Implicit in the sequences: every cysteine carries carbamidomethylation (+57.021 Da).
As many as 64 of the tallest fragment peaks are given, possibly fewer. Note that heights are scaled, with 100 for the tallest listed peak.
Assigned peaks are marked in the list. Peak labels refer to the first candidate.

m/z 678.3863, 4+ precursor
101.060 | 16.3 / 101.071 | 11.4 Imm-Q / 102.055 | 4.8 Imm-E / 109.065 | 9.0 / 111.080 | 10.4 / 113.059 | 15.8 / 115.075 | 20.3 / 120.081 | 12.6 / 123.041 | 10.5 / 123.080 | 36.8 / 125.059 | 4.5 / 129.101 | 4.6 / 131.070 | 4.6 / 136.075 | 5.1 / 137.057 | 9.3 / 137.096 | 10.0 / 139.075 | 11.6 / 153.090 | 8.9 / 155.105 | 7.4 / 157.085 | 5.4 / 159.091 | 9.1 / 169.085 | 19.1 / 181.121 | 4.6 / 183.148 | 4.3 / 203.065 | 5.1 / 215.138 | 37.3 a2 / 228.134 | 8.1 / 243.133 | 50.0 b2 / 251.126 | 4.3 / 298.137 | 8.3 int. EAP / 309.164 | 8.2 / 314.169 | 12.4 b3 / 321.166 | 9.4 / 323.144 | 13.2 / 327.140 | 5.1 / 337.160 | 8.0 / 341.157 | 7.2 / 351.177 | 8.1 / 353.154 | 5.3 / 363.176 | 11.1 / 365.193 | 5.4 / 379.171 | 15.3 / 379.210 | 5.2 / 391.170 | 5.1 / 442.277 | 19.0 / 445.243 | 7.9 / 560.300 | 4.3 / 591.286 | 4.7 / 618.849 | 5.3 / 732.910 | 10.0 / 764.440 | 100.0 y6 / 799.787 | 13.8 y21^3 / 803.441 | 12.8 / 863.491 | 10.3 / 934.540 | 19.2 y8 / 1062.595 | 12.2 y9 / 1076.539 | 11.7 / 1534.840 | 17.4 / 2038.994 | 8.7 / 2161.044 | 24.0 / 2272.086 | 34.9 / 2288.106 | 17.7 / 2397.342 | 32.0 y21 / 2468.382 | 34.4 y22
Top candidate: LEAPLEELRALQSVVQAVPLHELR 0.60
Observed mass: 2709.516 Da

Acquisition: Species in the dataset: Homo sapiens and Mus musculus. The protease used was trypsin. Peaks come from MaxQuant's processed lists, in which most multiply charged fragments are given as 1+.